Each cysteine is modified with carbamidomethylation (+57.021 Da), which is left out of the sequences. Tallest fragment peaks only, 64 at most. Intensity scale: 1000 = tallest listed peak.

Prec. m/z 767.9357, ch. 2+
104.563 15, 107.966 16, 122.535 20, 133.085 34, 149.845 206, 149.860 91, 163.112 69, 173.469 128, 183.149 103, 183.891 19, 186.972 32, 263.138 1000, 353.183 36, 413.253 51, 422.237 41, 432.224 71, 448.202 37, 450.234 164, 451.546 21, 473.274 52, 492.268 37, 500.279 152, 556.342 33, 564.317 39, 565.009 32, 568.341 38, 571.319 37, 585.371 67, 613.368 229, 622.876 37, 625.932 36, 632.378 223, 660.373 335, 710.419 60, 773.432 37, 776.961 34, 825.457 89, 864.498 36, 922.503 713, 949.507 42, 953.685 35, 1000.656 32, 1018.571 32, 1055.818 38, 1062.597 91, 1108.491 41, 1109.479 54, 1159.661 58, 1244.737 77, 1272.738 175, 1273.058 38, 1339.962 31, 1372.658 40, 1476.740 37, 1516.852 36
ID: LSGK(+114.04)LPPGPTPLPF
Confidence: almost certain
Elemental formula: C73H115N17O19 | Mass error: +0.9 ppm | Measured neutral mass: 1533.857 Da | Specificity: one end was not made by the enzyme | Stretches of unproven order: L1-K4, P7-G8, P9-T10, P13-F14
Fragment matches: 263.138 is y2; 922.503 is y9; 613.368 is b5; 1272.738 is b12; 450.234 is internal PPGPT; 500.279 is b4; 1062.597 is b10; 825.457 is y8; 1244.737 is a12; 585.371 is a5; 710.419 is b6; 1159.661 is b11; 473.274 is y4; 413.253 is internal GK(+114.04)L; 571.319 is b11-H2O^2; 864.498 is b8; 353.183 is internal PGPT

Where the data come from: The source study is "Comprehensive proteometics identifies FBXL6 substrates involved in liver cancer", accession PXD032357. The sample originates from Mus musculus. Tissue ground in liquid nitrogen, lysed in 8 M urea with protease inhibitors and sonicated; proteins digested and ubiquitinated peptides enriched for label-free quantitative ubiquitomics on an Orbitrap Fusion. Recorded for this sample: material: liver tissue; health: tumour-adjacent tissue. The digesting enzyme was trypsin. The peptide ions were fragmented by HCD; the mass spectrometer was Orbitrap Fusion.